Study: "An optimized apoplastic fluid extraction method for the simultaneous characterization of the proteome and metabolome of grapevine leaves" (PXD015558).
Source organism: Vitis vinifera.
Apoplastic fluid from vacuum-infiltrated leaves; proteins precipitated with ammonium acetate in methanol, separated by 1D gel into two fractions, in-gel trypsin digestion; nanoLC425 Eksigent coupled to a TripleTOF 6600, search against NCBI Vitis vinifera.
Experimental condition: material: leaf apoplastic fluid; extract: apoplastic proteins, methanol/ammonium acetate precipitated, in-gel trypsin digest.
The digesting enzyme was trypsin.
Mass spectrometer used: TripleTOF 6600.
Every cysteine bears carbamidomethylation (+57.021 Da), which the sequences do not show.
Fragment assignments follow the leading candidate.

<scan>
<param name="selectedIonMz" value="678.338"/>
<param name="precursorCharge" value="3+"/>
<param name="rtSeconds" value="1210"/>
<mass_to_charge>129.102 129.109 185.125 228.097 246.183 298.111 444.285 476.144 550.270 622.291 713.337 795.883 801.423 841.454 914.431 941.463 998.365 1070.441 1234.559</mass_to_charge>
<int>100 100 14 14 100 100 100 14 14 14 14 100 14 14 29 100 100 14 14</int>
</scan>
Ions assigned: 246.183 -> y2+ +VK | 444.285 -> y4+ +PT | 713.337 -> b7+ | 941.463 -> b9+ +VE | 550.270 -> b11++ +GT | 129.102 -> a2+
Proposed sequence: GVVDGREVEGTSCKDPTVK, 90%
Mods: only the fixed ones
Chemical formula: C83H141N25O32S
Monoisotopic mass: 2031.9895 Da
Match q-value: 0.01
From protein: GDSL esterase/lipase (VitviT2T_000615, A0ABY9BCZ8)
Protein positions: 324-342
Organism: Vitis vinifera
Measured neutral mass: 2031.992 Da
Residues the ladder does not order: G1-E7, V8-E9, G10-T11, S12-D15, P16-T17, V18-K19